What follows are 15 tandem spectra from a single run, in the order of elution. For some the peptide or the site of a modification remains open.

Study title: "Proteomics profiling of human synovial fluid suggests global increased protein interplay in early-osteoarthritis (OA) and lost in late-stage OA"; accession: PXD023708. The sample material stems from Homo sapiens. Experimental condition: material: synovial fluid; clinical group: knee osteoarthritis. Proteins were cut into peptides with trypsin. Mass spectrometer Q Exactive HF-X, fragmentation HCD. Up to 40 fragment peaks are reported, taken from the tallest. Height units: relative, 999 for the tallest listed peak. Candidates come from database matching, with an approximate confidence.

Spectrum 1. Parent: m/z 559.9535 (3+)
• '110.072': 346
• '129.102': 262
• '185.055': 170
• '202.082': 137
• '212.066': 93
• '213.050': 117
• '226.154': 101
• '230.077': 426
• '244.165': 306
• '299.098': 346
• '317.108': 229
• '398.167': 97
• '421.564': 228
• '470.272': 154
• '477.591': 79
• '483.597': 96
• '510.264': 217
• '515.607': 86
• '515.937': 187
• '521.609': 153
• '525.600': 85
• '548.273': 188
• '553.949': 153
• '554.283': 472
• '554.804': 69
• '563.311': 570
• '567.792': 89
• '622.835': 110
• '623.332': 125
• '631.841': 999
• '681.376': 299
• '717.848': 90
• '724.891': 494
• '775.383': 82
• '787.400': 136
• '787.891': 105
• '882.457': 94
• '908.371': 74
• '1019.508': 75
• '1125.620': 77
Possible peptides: {"DNSVHWERPQK[Carbamidomethyl]PK": 0.65, "DNSVHWE[Carbamidomethyl]RPQKPK": 0.05}
The peaks do not settle the modification site.
Ions assigned (best match): {"110.072": "imm. H", "129.102": "y1-H2O", "202.082": "a2", "212.066": "b2-H2O", "213.050": "b2-NH3", "226.154": "y2-H2O", "230.077": "b2", "244.165": "y2", "299.098": "b3-H2O", "317.108": "b3", "398.167": "b4-H2O", "470.272": "y7²⁺", "483.597": "y11³⁺", "521.609": "y12³⁺", "553.949": "p-H2O³⁺", "554.283": "p-NH3³⁺", "554.804": "y8-NH3²⁺", "563.311": "y8²⁺", "622.835": "y9-H2O²⁺", "623.332": "y9-NH3²⁺", "631.841": "y9²⁺", "681.376": "y10²⁺", "717.848": "b11²⁺", "724.891": "y11²⁺", "1125.620": "y8"}

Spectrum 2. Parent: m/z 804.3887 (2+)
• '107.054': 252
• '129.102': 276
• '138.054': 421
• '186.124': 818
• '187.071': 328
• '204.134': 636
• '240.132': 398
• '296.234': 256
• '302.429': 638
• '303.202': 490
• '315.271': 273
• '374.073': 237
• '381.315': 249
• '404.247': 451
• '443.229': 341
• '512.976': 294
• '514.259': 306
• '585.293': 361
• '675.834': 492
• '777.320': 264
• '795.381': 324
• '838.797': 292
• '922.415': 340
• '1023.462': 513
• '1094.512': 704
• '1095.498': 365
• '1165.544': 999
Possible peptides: {"DAAK[Carbamidomethyl]AATGEC[Carbamidomethyl]TATVGK": 0.75}
Ions assigned: {"129.102": "y1-H2O", "186.124": "y2-H2O", "187.071": "b2", "204.134": "y2", "303.202": "y3", "404.247": "y4", "443.229": "b4", "514.259": "b5", "585.293": "b6", "675.834": "y13²⁺", "795.381": "p-H2O²⁺", "922.415": "y9", "1023.462": "y10", "1094.512": "y11", "1165.544": "y12"}

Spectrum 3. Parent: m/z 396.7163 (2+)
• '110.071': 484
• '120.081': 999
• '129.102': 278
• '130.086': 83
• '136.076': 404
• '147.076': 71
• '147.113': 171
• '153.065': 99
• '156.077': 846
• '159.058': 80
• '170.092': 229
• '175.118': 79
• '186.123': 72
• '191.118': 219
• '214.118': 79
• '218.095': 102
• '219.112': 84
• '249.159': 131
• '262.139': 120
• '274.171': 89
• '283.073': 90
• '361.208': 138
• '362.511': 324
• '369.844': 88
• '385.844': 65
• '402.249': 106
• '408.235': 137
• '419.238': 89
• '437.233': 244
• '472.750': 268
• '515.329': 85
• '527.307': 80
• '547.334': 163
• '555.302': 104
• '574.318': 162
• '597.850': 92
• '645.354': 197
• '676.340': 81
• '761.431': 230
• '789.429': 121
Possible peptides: {"FANVVDK": 0.98}
Ions assigned: {"120.081": "imm. F", "129.102": "y1-H2O", "130.086": "y1-NH3", "147.113": "y1", "191.118": "a2", "219.112": "b2", "262.139": "y2", "361.208": "y3", "574.318": "y5", "645.354": "y6"}

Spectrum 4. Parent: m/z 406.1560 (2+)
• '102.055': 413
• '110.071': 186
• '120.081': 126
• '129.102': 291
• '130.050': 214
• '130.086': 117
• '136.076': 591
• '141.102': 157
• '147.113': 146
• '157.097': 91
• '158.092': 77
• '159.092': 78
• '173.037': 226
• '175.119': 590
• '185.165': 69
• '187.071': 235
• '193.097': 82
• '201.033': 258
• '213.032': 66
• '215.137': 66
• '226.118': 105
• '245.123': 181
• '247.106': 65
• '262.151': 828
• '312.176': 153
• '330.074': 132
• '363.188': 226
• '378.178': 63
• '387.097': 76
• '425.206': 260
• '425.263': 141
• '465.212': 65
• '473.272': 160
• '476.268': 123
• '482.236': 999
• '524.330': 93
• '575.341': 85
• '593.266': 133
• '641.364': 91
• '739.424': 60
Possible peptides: {"C[Pyro-carbamidomethyl]GEGYSR": 0.75}
Ions assigned: {"102.055": "imm. E", "136.076": "imm. Y", "158.092": "y1-NH3", "173.037": "a2", "175.119": "y1", "187.071": "internal GE", "201.033": "b2", "245.123": "y2-NH3", "262.151": "y2", "330.074": "b3", "387.097": "b4", "465.212": "y4-NH3", "482.236": "y4", "593.266": "y5-H2O"}

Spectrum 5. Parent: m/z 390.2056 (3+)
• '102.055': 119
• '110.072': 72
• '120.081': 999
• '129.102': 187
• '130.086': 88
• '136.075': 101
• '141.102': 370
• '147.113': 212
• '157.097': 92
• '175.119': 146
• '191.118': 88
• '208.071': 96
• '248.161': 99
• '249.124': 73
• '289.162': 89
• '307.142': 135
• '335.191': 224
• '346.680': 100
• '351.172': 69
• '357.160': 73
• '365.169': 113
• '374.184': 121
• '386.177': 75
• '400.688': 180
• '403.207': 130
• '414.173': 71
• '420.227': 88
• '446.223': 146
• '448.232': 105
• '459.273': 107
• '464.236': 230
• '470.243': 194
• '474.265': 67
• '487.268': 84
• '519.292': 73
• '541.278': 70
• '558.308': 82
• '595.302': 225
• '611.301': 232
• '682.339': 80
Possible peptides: {"[Carbamidomethyl]-KMGLAFESTK": 0.45, "K[Carbamidomethyl]MGLAFESTK": 0.25}
The peaks do not settle the modification site.
Ions assigned (best match): {"102.055": "imm. E", "120.081": "imm. F", "129.102": "y1-H2O", "130.086": "y1-NH3", "147.113": "y1", "248.161": "y2", "335.191": "y3", "357.160": "b3-NH3", "374.184": "b3", "446.223": "y4-H2O", "459.273": "a4", "464.236": "y4", "470.243": "b4-NH3", "487.268": "b4", "541.278": "b5-NH3", "558.308": "b5", "611.301": "y5", "682.339": "y6"}

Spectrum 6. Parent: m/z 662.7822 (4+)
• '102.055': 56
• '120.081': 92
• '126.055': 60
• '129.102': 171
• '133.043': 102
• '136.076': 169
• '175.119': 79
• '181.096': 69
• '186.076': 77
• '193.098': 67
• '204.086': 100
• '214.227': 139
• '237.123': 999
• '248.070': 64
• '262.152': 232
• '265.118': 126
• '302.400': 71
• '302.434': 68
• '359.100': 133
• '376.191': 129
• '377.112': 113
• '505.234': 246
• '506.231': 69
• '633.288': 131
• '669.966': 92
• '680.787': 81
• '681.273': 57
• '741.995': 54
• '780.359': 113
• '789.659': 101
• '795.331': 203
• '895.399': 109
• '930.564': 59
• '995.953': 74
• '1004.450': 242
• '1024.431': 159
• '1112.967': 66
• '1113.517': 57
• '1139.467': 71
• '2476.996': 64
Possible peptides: {"TYC[Carbamidomethyl]SEPEK[Carboxymethyl]VDKDNEDFQESNR": 0.35, "TYC[Carbamidomethyl]SEPEKVDK[Carboxymethyl]DNEDFQESNR": 0.35}
The peaks do not settle the modification site.
Ions assigned (best match): {"102.055": "imm. E", "120.081": "imm. F", "133.043": "imm. C(cam)", "136.076": "imm. Y", "175.119": "y1", "237.123": "a2", "248.070": "internal C[Carbamidomethyl]S", "265.118": "b2", "359.100": "internal C[Carbamidomethyl]SE-H2O", "376.191": "y3", "377.112": "internal C[Carbamidomethyl]SE", "505.234": "y4", "633.288": "y5", "669.966": "y16³⁺", "741.995": "y18³⁺", "780.359": "y6", "795.331": "y19³⁺", "895.399": "y7", "995.953": "y16-NH3²⁺", "1004.450": "y16²⁺", "1024.431": "y8"}

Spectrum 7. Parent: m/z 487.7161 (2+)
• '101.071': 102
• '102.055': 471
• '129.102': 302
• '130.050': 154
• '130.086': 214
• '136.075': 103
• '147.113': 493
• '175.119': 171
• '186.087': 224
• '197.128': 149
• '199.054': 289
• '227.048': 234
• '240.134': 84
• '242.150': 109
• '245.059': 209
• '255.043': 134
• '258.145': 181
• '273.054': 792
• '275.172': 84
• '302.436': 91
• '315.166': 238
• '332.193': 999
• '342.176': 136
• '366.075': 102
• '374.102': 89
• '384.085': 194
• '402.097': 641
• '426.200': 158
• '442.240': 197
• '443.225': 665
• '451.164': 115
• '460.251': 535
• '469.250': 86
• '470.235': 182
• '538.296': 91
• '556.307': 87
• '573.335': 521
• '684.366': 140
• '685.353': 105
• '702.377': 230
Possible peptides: {"C[Pyro-carbamidomethyl]EELQGQK": 0.75}
Ions assigned: {"101.071": "imm. Q", "102.055": "imm. E", "129.102": "y1-H2O", "130.086": "y1-NH3", "147.113": "y1", "186.087": "internal QG", "242.150": "internal LQ", "245.059": "a2", "255.043": "b2-H2O", "258.145": "y2-NH3", "273.054": "b2", "275.172": "y2", "315.166": "y3-NH3", "332.193": "y3", "374.102": "a3", "384.085": "b3-H2O", "402.097": "b3", "442.240": "y4-H2O", "443.225": "y4-NH3", "460.251": "y4", "556.307": "y5-NH3", "573.335": "y5", "684.366": "y6-H2O", "685.353": "y6-NH3", "702.377": "y6"}

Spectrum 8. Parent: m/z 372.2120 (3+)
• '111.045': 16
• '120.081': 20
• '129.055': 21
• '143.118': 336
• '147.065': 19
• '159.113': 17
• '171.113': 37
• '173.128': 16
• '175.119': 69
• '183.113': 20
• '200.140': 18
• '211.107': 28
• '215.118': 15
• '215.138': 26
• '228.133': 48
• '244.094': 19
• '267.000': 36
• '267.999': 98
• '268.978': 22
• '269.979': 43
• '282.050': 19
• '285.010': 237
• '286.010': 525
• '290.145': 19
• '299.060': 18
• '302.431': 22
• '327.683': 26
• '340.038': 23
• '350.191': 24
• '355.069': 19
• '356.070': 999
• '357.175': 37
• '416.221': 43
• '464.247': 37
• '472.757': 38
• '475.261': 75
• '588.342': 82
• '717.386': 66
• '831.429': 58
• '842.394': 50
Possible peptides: {"GILNEIK[Carbamidomethyl]DR": 0.75}
Ions assigned: {"143.118": "a2", "171.113": "b2", "175.119": "y1", "290.145": "y2", "350.191": "y5-H2O²⁺", "357.175": "internal LNE", "416.221": "y6²⁺", "464.247": "y7-NH3²⁺", "472.757": "y7²⁺", "475.261": "y3", "588.342": "y4", "717.386": "y5", "831.429": "y6"}

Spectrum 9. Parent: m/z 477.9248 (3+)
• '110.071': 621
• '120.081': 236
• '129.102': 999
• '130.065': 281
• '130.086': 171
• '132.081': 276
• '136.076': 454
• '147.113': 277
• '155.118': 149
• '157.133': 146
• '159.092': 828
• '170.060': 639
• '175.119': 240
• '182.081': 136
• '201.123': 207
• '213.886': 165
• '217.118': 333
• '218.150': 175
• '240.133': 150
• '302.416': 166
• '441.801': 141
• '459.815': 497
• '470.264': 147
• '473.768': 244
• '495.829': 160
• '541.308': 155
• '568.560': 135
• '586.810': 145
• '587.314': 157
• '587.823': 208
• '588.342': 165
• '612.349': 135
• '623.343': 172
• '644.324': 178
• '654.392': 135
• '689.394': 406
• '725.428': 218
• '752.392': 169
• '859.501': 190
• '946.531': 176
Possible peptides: {"WADLSGITK[Carbamidomethyl]QQK": 0.70}
Ions assigned: {"129.102": "y1-H2O", "130.086": "y1-NH3", "147.113": "y1", "159.092": "imm. W", "473.768": "y8²⁺", "587.823": "y10²⁺", "588.342": "y4", "623.343": "y11²⁺", "689.394": "y5", "859.501": "y7", "946.531": "y8"}

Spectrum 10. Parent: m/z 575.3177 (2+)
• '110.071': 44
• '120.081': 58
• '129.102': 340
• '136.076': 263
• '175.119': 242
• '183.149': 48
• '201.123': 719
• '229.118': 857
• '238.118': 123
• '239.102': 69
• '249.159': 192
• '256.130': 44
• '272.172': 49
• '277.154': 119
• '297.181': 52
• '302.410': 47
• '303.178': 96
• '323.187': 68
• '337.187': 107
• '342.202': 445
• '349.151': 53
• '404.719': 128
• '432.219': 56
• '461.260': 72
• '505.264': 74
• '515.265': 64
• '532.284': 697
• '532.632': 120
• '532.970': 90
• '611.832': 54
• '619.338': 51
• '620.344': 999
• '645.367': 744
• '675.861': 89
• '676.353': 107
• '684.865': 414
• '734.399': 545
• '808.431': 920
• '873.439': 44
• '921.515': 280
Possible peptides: {"DLLYIGK[Carbamidomethyl]DR": 0.65, "DLLYIGKD[Carbamidomethyl]R": 0.05}
The peaks do not settle the modification site.
Ions assigned (best match): {"136.076": "imm. Y", "175.119": "y1", "201.123": "a2", "229.118": "b2", "249.159": "internal LY-CO", "277.154": "internal LY", "323.187": "y5²⁺", "342.202": "b3", "404.719": "y6²⁺", "461.260": "y7²⁺", "505.264": "b4", "532.284": "y4", "645.367": "y5", "808.431": "y6", "921.515": "y7"}

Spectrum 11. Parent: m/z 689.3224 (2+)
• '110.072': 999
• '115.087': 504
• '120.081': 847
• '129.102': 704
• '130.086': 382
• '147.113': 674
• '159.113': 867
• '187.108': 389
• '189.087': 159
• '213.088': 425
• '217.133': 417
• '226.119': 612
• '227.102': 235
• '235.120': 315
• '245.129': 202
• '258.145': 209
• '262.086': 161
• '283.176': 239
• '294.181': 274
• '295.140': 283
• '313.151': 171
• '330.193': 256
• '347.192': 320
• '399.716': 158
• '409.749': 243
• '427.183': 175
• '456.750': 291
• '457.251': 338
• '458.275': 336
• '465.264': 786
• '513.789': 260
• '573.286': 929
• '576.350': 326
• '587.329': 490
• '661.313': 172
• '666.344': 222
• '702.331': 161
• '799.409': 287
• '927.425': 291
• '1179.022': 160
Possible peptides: {"TC[Carbamidomethyl]PKPDDLPFST": 0.35}
Ions assigned: {"120.081": "imm. F", "189.087": "y2-H2O", "262.086": "b2", "661.313": "y6-H2O", "927.425": "b8"}

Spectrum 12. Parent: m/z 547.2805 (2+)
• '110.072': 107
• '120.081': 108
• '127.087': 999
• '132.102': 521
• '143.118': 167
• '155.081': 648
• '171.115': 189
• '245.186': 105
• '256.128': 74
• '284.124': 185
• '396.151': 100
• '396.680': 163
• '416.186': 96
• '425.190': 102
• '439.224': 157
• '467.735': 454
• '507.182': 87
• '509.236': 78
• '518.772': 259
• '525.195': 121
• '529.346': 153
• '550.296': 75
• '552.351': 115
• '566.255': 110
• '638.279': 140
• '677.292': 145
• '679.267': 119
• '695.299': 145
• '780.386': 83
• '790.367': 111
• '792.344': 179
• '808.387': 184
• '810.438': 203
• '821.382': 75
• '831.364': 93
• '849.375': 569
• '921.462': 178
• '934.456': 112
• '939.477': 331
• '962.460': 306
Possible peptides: {"GPEEEHLGIL": 0.99}
Ions assigned: {"110.072": "imm. H", "127.087": "a2", "132.102": "y1", "143.118": "internal LG-CO", "155.081": "b2", "171.115": "internal LG", "245.186": "y2", "256.128": "a3", "284.124": "b3", "396.151": "internal EEH", "396.680": "b7²⁺", "416.186": "b8-H2O²⁺", "425.190": "b8²⁺", "509.236": "internal EEHL", "518.772": "y9²⁺", "525.195": "internal EEEH", "552.351": "y5", "679.267": "b6", "810.438": "y7", "821.382": "a8", "831.364": "b8-H2O", "849.375": "b8", "921.462": "y8-H2O", "939.477": "y8", "962.460": "b9"}

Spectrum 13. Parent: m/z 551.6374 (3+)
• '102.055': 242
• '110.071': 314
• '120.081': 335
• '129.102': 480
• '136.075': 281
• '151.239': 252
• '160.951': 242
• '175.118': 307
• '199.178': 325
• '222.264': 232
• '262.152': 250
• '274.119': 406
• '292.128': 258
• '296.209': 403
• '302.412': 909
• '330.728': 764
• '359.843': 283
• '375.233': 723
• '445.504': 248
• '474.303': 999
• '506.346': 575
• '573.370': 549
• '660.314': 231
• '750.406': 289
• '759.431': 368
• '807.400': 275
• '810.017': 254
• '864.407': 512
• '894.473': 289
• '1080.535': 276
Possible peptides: {"[Delta:H(2)C(2)]-RIPIEDGSGEVVLSR": 0.80}
Ions assigned: {"102.055": "imm. E", "175.118": "y1", "262.152": "y2", "296.209": "b2", "375.233": "y3", "474.303": "y4", "506.346": "b4", "573.370": "y5", "750.406": "b6", "759.431": "y7", "894.473": "b8", "1080.535": "b10"}

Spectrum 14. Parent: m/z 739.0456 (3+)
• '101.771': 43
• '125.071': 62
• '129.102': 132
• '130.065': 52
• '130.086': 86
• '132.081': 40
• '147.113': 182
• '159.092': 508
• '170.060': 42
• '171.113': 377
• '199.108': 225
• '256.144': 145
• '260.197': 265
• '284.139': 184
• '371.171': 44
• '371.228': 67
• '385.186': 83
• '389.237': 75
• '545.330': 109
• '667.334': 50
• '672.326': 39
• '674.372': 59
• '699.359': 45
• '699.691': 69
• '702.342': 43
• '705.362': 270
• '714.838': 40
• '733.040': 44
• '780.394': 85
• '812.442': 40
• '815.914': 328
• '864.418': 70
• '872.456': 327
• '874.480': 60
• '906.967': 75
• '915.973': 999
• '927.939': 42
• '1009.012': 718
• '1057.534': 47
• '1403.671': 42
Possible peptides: {"LYSC[Carbamidomethyl]TP[Oxidation]RNFSVSIREELK": 0.35}
Ions assigned: {"129.102": "y1-H2O", "130.086": "y1-NH3", "147.113": "y1", "260.197": "y2", "371.228": "y3-H2O", "389.237": "y3", "674.372": "y5", "714.838": "b12²⁺", "733.040": "p-H2O³⁺"}

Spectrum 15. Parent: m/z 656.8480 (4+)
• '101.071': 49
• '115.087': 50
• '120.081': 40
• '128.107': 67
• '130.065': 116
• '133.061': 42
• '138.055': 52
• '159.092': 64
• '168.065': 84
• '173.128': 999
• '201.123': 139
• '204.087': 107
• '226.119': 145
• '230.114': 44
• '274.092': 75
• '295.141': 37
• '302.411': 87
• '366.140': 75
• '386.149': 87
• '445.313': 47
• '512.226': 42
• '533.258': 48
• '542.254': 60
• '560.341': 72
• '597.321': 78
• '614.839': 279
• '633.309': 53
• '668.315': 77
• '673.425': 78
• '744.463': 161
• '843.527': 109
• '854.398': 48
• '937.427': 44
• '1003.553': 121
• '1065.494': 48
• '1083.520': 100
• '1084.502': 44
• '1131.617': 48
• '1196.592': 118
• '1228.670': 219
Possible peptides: {"SITC[Carbamidomethyl]IHGVWTQLPQC[Carbamidomethyl]VAIDK[Carbamidomethyl]LK": 0.30, "SITC[Carbamidomethyl]IHGVWTQLPQC[Carbamidomethyl]VAIDKLK[Carbamidomethyl]": 0.05}
The peaks do not settle the modification site.
Ions assigned (best match): {"101.071": "imm. Q", "159.092": "imm. W", "173.128": "a2", "201.123": "b2", "226.119": "internal PQ", "230.114": "internal TQ", "386.149": "internal PQC[Carbamidomethyl]", "445.313": "y3", "512.226": "internal TC[Carbamidomethyl]IH", "560.341": "y4", "614.839": "y10²⁺", "633.309": "b11-H2O²⁺", "673.425": "y5", "744.463": "y6", "843.527": "y7", "1003.553": "y8", "1131.617": "y9", "1228.670": "y10"}